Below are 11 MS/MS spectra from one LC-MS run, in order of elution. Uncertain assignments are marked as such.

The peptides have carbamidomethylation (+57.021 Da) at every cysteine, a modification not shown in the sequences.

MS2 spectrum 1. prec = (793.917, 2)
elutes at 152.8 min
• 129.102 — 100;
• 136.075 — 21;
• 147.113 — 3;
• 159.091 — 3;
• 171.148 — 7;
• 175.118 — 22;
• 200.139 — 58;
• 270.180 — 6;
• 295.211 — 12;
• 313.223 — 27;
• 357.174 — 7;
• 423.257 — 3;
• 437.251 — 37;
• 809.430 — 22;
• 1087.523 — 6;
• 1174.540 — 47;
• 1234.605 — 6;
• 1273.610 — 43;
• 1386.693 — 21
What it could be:
* AKIVSYEWGEYIK isolated at M+1, 0.90
* AKIVSYEWGEYLK isolated at M+1, 0.05
The sequence fits with Ile and with Leu.
PTMs: none | Calculated mass: 1584.8188 Da | Stretches of unproven order: A1-K2, S5-E10, Y11-I12
Labelled peaks (first sequence):
147.113 → y1
423.257 → y3
1174.540 → y9
1273.610 → y10
1386.693 → y11
200.139 → b2
313.223 → b3
129.102 → y1-H2O
295.211 → b3-H2O
136.075 → imm. Y
159.091 → imm. W

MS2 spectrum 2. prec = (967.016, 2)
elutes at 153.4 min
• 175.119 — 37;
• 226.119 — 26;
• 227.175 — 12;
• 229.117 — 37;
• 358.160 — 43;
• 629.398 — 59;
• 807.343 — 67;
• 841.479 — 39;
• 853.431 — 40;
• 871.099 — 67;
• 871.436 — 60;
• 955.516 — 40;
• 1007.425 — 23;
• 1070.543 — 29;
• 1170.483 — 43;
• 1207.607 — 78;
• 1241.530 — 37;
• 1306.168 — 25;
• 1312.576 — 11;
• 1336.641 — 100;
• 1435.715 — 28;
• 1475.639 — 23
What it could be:
* LLAQAVEHDNPDLVLER isolated at M+1, 0.99
PTMs: none | Calculated mass: 1931.0112 Da | Stretches of unproven order: A3-A5, P11-D12, L13-E16
Labelled peaks:
175.119 → y1
629.398 → y5
841.479 → y7
955.516 → y8
1070.543 → y9
1207.607 → y10
1336.641 → y11
1435.715 → y12
853.431 → y15++
227.175 → b2
229.117 → int(VE)

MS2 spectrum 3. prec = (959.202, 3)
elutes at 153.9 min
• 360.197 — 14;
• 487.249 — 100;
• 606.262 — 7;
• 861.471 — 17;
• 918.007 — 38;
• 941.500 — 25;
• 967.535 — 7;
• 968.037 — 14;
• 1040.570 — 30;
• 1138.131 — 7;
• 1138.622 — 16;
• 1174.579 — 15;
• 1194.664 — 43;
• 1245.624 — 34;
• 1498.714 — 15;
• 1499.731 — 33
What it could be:
* ALVIDIRPAKEYSAGHIVGAVNIPQDK isolated at M+1, 0.60
Labelled peaks:
487.249 → y4
941.500 → y9
1040.570 → y10
861.471 → b16++
918.007 → b17++
967.535 → b18++
1138.131 → b22++
1194.664 → b23++
968.037 → b18++ 13C

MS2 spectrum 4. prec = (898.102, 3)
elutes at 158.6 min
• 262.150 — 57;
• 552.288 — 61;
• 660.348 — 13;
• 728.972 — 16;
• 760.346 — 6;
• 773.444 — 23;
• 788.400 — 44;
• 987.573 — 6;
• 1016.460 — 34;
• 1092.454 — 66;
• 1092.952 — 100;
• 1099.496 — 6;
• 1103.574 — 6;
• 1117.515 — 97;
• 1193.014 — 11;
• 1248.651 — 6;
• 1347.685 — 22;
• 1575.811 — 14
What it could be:
* RGSLSVDDEGTPTECTTLIEN[Deamidated]GVLK, 0.80
Labelled peaks:
660.348 → y6
773.444 → y7
987.573 → y9
1248.651 → y11
1575.811 → y14
788.400 → y14++
1016.460 → b10
1117.515 → b11
1099.496 → b11-H2O

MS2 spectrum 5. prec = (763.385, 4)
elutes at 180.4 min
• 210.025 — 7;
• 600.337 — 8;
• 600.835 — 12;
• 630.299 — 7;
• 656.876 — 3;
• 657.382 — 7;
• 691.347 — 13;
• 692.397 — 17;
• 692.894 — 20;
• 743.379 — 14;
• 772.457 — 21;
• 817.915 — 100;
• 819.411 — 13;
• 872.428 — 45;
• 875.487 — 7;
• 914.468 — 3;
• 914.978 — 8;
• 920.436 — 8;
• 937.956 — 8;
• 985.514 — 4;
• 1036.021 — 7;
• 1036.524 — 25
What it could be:
* GRMDVALEITAQEPPDVFNHNLETVPR isolated at M+2, 0.55
Labelled peaks:
817.915 → y14++
630.299 → b6
743.379 → b7
872.428 → b8
985.514 → b9
937.956 → y16-NH3++

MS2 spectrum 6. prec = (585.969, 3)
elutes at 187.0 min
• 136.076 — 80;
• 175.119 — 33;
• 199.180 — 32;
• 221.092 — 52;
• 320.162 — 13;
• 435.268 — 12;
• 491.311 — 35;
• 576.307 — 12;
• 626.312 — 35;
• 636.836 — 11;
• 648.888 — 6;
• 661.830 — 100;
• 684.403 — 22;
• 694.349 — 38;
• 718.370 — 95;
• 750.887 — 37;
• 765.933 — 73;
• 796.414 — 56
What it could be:
* YGVIAGEMIRDDIFR isolated at M+1, 0.75
* YGVIAGDMIREDIFR isolated at M+1, 0.25
The evidence is split between these peptides.
Labelled peaks (first sequence):
175.119 → y1
435.268 → y3
626.312 → y10++
661.830 → y11++
718.370 → y12++
796.414 → y14++
221.092 → b2
320.162 → b3
136.076 → imm. Y

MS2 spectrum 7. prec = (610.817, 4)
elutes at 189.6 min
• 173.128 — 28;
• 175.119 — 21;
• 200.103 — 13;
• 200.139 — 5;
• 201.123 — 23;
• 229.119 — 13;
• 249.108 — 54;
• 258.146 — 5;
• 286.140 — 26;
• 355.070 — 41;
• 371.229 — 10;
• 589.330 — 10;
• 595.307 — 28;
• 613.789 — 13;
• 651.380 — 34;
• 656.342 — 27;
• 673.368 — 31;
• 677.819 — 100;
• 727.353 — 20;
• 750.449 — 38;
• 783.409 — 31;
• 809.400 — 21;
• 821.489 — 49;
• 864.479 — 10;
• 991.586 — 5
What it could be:
* QVAFNLLAQVGAADEQGHTALER isolated at M+2, 0.90
PTMs: none | Calculated mass: 2437.2350 Da | Stretches of unproven order: Q1-L6, L7-Q9, G11-A12, A13-Q16, G17-H18, T19-E22
Labelled peaks:
175.119 → y1
589.330 → y5
783.409 → y7
613.789 → y11++
677.819 → y13++
727.353 → y14++
673.368 → b6
656.342 → b6-NH3
200.139 → a2
200.103 → int(GAA)

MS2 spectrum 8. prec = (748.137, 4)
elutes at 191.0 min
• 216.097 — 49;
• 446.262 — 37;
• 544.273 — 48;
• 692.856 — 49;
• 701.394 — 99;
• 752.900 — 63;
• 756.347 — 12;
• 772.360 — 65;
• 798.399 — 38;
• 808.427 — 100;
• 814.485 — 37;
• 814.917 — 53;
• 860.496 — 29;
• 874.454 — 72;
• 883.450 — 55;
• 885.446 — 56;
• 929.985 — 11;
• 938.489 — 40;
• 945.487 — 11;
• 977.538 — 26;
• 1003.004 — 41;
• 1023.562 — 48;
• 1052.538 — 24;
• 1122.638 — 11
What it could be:
* VAVMDAGQIVEQGSVAEVFLHPQHPTTK isolated at M+1, 0.90
PTMs: none | Calculated mass: 2987.5175 Da | Stretches of unproven order: V1-Q8, G13-V15, A16-L20, P22-H24, P25-K28
Labelled peaks:
446.262 → y4
808.427 → y7
945.487 → y8
752.900 → y13++
874.454 → y16++
938.489 → y17++
1003.004 → y18++
1052.538 → y19++
772.360 → b8
885.446 → b9

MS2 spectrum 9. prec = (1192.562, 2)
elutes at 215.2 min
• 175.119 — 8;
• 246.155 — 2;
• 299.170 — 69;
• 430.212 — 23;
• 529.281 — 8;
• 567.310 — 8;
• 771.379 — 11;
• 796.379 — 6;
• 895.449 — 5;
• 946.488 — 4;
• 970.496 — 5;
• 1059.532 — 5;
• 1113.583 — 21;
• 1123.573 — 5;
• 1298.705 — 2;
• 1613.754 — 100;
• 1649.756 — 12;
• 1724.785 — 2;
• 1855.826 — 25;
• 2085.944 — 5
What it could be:
* NAIMVNQPMFDDIVNN[Deamidated]GLYSK, 0.80
* NAIMVNQPMFDDIVN[Deamidated]NGLYSK, 0.05
Same sequence; the site is what is uncertain.
Labelled peaks (first sequence):
567.310 → y5
796.379 → y7
895.449 → y8
1123.573 → y10
1613.754 → y14
1855.826 → y16
2085.944 → y18
299.170 → b3
430.212 → b4
529.281 → b5
771.379 → b7
1724.785 → y15-NH3

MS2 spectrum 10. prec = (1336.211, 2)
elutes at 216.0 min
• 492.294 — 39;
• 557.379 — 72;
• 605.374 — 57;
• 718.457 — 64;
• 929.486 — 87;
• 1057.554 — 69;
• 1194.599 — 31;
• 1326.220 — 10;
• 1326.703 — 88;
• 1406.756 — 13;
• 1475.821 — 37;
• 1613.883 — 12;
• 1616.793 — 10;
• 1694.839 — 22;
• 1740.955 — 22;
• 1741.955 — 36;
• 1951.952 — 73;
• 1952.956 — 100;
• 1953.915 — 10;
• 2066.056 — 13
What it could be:
* HGLALLLGSTANDVLHGAPCDVLAVR isolated at M+2, 0.90
PTMs: only the fixed ones | Calculated mass: 2668.4119 Da | Stretches of unproven order: H1-L5, G8-D13, V14-L15, G17-A18, P19-D21, V22-R26
Labelled peaks:
557.379 → y5
929.486 → y8
1057.554 → y10
1194.599 → y11
1406.756 → y13
1951.952 → y19
492.294 → b5
605.374 → b6
718.457 → b7
1475.821 → b15
1740.955 → b18
1326.220 → precursor-H2O++
1326.703 → precursor-NH3++
1741.955 → b18 13C
1952.956 → y19 13C

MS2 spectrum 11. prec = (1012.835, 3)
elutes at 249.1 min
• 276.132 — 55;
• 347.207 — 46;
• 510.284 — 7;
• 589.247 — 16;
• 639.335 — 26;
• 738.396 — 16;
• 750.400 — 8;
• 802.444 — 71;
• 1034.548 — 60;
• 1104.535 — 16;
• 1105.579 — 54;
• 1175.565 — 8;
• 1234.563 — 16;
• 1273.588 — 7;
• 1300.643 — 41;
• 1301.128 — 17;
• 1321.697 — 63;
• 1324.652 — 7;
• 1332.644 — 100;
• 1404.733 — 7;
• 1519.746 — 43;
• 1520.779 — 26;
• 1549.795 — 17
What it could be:
* QRGGFIEGCVANNIDADLAGNIFDLVEK isolated at M+1, 0.85
PTMs: only the fixed ones | Calculated mass: 3034.4818 Da | Stretches of unproven order: Q1-V10, N12-I14, A16-L18, G20-I22, F23-K28
Labelled peaks:
750.400 → y6
1034.548 → y9
1105.579 → y10
1404.733 → y13
1519.746 → y14
1104.535 → b10
1175.565 → b11

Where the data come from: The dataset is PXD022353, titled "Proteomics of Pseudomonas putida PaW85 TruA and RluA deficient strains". Derived from Pseudomonas putida KT2440. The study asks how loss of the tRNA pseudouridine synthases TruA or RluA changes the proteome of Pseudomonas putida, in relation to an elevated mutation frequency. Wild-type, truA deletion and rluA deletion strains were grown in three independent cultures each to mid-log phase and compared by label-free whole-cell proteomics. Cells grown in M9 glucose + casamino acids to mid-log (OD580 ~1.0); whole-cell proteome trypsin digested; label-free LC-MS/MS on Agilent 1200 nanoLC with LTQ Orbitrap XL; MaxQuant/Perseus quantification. Sample details: strain: PaW85 (KT2440 isogenic); material: whole cells; genotype: truA deletion; medium: M9 glucose + casamino acids; time: mid-log phase. The protease used was trypsin. Acquired on LTQ Orbitrap XL.